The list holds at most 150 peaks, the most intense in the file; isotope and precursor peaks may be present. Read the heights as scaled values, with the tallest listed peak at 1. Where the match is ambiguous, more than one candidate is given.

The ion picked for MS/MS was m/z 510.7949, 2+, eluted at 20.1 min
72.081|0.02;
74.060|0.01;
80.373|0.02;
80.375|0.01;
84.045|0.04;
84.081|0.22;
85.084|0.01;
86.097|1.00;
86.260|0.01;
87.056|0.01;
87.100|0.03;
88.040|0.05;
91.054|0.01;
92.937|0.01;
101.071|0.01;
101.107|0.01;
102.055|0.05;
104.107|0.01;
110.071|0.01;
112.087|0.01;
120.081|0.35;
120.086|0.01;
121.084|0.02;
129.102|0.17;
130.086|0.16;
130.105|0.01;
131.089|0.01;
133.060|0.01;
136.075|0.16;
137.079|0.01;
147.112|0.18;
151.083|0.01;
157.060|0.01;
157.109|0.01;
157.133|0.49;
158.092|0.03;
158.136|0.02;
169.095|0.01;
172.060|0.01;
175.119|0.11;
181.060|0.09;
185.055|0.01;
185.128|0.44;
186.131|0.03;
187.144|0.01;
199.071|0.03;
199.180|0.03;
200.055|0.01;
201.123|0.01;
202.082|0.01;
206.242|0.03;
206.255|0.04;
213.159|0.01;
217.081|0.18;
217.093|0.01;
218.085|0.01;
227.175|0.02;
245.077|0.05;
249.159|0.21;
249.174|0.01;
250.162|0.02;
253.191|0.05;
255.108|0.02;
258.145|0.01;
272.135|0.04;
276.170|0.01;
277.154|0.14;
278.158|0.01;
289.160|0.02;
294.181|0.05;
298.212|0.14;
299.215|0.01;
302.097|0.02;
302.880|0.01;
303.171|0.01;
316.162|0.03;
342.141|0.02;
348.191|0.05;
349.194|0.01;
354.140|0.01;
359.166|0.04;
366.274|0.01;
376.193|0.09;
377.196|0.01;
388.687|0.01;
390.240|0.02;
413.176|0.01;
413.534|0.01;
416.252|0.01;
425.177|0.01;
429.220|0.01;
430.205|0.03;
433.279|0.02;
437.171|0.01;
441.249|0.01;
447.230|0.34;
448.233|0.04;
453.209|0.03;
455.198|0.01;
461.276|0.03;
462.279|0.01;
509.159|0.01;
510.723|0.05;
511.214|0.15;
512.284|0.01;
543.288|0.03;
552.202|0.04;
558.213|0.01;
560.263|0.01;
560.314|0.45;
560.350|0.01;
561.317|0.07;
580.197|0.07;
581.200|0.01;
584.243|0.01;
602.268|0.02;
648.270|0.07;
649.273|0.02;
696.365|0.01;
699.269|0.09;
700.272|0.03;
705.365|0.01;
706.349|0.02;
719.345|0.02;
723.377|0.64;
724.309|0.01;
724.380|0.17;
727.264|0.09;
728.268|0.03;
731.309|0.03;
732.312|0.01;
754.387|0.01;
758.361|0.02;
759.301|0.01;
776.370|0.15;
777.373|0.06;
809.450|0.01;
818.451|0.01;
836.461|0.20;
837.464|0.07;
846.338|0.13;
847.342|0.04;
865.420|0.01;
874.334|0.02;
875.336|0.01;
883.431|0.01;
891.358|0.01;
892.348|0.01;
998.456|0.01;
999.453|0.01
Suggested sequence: ALIYLASNR
Assignment confidence: 0.99
Molecular formula: C46H77N13O13 | Calculated mass: 1019.5764 Da | Matched intensity: 60% | Backbone bonds with an ion: 7 of 8 | From protein: Immunoglobulin kappa variable 6-14 (Igkv6-14, A0A140T8P1) | Residues: 66-74 | Species: Mus musculus | Order not shown by the fragments: A1-L2
Ion assignments: 86.097 L/I immonium, 723.377 y6+, 157.133 a2+, 560.314 y5+, 185.128 b2+, 447.230 y4+, 249.159 int(IY-CO), 836.461 y7+, 724.380 y6+ iso1, 136.075 Y immonium, 298.212 b3+, 277.154 int(IY), 175.119 y1+, 376.193 y3+, 837.464 y7+ iso1, 561.317 y5+ iso1, 348.191 int(YLA), 359.166 y3-NH3+, 272.135 y2-NH3+, 448.233 y4+ iso1, 87.100 L/I immonium iso1, 158.092 y1-NH3+, 430.205 y4-NH3+, 199.180 int(LI-CO), 186.131 b2+ iso1, 461.276 b4+, 543.288 y5-NH3+, 390.240 int(LIY), 289.160 y2+, 706.349 y6-NH3+, 227.175 int(LI), 158.136 a2+ iso1, 433.279 a4+, 250.162 int(IY-CO) iso1, 112.087 R-NH3 immonium, 202.082 int(SN), 299.215 b3+ iso1, 87.056 N immonium, 278.158 int(IY) iso1, 377.196 y3+ iso1, 705.365 y6-H2O+, 349.194 int(YLA) iso1, 429.220 y4-H2O+, 157.109 y1-H2O+, 818.451 y7-H2O+, 137.079 Y immonium iso1, 462.279 b4+ iso1

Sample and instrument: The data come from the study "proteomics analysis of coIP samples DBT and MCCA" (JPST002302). Origin (species): Mus musculus. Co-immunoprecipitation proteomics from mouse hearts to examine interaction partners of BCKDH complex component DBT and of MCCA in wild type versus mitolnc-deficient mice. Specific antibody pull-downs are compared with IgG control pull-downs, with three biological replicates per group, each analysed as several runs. Sample conditions: genotype: wild type; treatment: IgG control pull-down. Proteolysis was carried out with trypsin. These are HCD spectra acquired on Q Exactive.